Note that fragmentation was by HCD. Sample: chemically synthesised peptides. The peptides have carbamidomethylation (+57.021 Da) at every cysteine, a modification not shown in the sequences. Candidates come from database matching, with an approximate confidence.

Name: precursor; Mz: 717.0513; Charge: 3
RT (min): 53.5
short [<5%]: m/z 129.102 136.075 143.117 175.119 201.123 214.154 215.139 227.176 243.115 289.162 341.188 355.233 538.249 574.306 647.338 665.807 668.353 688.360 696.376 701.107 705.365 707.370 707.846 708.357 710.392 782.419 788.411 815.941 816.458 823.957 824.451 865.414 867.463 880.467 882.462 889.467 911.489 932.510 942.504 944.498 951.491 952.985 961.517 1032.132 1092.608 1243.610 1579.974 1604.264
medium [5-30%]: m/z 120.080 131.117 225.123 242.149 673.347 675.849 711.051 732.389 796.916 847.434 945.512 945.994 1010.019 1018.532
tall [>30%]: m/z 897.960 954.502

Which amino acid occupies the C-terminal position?
Arginine, R.

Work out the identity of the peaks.
175.119 [y1], 289.162 [y3], 647.338 [y11++], 675.849 [y12++], 732.389 [y13++], 796.916 [y14++], 847.434 [y15++], 897.960 [y16++], 954.502 [y17++], 1018.532 [y18++], 242.149 [b2], 355.233 [b3], 942.504 [y9-H2O], 945.994 [y17-NH3++], 1010.019 [y18-NH3++], 225.123 [b2-NH3], 214.154 [a2], 711.051 [precursor-H2O+++], 201.123 [int(TV)], 215.139 [int(LT)], 120.080 [imm F]

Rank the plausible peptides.
IQLTTELGFWTVSLRDGGR
Estimated confidence: 0.99

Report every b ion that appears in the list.
b2 and b3.

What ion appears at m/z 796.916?
m/z: 796.916 | Ion: y14++ | Description: the last 14 residues (ELGFWTVSLRDGGR), charge 2+

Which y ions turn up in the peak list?
y1, y3, y11, y12, y13, y14, y15, y16, y17 and y18.

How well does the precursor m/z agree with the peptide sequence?
The calculated m/z comes out at 717.0515, for an error of -0.3 ppm.